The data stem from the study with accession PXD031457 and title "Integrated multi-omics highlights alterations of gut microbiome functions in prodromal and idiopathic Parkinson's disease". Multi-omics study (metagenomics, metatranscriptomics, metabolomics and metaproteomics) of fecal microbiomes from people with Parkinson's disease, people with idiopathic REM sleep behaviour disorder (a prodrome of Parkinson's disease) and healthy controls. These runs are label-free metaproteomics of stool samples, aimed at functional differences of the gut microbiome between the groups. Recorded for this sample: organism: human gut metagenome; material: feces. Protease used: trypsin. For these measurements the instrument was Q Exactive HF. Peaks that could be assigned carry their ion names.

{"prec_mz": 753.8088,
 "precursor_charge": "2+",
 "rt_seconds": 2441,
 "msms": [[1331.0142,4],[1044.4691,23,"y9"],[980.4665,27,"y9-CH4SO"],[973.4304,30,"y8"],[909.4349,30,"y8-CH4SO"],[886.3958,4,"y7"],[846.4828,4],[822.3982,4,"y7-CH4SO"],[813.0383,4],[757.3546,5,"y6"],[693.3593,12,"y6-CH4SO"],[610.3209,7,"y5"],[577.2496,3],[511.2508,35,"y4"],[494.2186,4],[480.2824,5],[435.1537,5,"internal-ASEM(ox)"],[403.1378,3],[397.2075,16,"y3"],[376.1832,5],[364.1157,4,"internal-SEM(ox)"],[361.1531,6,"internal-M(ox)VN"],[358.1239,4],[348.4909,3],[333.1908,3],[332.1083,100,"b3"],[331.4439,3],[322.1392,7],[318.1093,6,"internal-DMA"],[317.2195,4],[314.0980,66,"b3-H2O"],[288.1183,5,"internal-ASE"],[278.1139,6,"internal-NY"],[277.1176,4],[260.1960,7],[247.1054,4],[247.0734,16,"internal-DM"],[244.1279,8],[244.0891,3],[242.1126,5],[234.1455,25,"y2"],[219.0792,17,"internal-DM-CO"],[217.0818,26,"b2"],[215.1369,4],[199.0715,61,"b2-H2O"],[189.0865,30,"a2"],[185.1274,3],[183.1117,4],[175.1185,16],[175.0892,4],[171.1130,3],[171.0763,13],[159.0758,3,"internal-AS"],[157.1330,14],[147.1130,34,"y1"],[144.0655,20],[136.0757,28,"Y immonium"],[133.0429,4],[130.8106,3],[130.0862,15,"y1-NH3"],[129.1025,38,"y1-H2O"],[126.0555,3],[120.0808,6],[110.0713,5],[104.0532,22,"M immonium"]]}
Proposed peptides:
- DTDMASEM(ox)VNYSK, very strong, 99%
Modified residues: oxidation on M8; Elemental formula: C60H95N15O26S2; Theoretical neutral mass: 1505.6014 Da; Matched intensity: 79%; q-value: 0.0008; Precursor neutral mass: 1505.603 Da